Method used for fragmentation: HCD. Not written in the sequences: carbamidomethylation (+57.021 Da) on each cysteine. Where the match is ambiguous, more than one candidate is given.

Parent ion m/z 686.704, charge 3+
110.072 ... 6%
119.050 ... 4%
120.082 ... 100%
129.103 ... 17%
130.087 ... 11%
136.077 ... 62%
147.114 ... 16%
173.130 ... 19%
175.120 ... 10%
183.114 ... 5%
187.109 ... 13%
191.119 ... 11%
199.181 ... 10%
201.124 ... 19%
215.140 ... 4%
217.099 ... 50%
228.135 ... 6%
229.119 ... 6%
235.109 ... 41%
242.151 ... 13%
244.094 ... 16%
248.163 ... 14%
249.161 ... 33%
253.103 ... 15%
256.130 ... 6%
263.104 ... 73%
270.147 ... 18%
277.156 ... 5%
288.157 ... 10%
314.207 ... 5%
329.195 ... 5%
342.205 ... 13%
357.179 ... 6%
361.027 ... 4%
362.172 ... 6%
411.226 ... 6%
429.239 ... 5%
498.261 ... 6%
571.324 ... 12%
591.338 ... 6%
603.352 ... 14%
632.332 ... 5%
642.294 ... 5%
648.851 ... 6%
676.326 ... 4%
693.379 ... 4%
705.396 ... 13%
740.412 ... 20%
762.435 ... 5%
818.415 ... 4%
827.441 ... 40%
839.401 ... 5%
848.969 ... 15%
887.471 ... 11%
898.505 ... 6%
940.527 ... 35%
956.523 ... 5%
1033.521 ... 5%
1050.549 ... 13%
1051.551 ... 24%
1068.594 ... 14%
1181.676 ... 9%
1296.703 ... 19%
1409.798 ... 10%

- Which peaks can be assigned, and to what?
  y1 147.114
y2 248.163
y5 603.352
y6 740.412
y7 827.441
y8 940.527
y9 1068.594
y10 1181.676
y10++ 591.338
y11 1296.703
y11++ 648.851
y12 1409.798
y12++ 705.396
y15++ 848.969
y16++ 898.505
b2 263.104
b3 362.172
y1-H2O 129.103
y1-NH3 130.087
y9-NH3 1051.551
a2 235.109
internal SI-CO 173.130
internal SI-H2O 183.114
internal VS 187.109
internal SI 201.124
internal LT 215.140
internal LD 229.119
internal LQ 242.151
internal SSI-H2O 270.147
internal SSI 288.157
internal SIL 314.207
internal ILD 342.205
internal DLQ 357.179
internal SILD 429.239
Imm-H 110.072
Imm-F 120.082

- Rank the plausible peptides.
  FDVSSILDLQLSHNQLTK
Match confidence: 99%

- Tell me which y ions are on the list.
  y1, y2, y5, y6, y7, y8, y9, y10, y11, y12, y15 and y16.

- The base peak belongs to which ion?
  The m/z 120.082 peak is Imm-F, meaning the immonium ion of phenylalanine.